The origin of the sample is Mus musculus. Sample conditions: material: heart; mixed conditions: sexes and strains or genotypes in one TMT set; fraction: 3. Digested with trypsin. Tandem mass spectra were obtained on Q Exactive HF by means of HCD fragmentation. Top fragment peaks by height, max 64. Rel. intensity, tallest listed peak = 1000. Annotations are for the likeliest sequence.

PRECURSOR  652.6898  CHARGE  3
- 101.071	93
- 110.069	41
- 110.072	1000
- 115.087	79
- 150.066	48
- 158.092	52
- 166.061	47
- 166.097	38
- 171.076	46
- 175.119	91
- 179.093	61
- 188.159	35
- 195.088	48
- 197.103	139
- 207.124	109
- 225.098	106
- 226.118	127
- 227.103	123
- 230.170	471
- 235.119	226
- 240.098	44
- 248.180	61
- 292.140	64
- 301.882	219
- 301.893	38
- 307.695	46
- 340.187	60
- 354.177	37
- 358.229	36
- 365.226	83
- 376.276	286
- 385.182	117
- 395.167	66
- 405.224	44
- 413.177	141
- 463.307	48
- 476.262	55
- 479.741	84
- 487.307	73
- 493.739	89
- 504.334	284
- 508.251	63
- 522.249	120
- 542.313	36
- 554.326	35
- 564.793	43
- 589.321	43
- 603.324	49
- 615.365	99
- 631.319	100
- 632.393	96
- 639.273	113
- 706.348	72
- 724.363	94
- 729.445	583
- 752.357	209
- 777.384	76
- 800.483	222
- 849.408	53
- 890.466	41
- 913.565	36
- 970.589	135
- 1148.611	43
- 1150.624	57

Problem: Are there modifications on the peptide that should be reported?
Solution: Yes, it is modified: a TMT 6/10/11-plex tag on K16.

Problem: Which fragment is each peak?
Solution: y(1) +K(tmt) = 376.276 | y(2) +Q = 504.334 | y(3) +Q = 632.393 | y(4) +P = 729.445 | y(4)^2 = 365.226 | y(5) +A = 800.483 | y(6) +I = 913.565 | y(7) +G = 970.589 | y(8)^2 +H = 554.326 | b(4) = 413.177 | b(6) +PE = 639.273 | b(7) +I = 752.357 | b(8) +P = 849.408 | b(9)^2 +H = 493.739 | b(10)^2 +G = 522.249 | y(2)-NH3 = 487.307 | y(3)-NH3 = 615.365 | b(2)-H2O = 171.076 | b(4)-H2O = 395.167 | a(4) = 385.182 | a(7) = 724.363 | int HG = 195.088 | int SH-CO = 197.103 | int HP-CO = 207.124 | int SH = 225.098 | int PQ = 226.118 | int PE = 227.103 | int HP = 235.119 | int PHG = 292.140 | int PEI = 340.187 | int PQQ = 354.177 | int IPHG = 405.224 | int PHGIA = 476.262 | int PEIPHG = 631.319 | imm(Q) = 101.071 | imm(H) = 110.072 | tag ion = 230.170

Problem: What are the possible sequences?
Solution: TSSHPEIPHGIAPQQK(tmt)
Confidence: high

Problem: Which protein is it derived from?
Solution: Muscular LMNA-interacting protein (Mlip, Q5FW52), residues 180 to 195.

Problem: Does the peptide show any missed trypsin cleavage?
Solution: No.

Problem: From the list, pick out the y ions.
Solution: y1, y2, y3, y4, y5, y6, y7 and y8.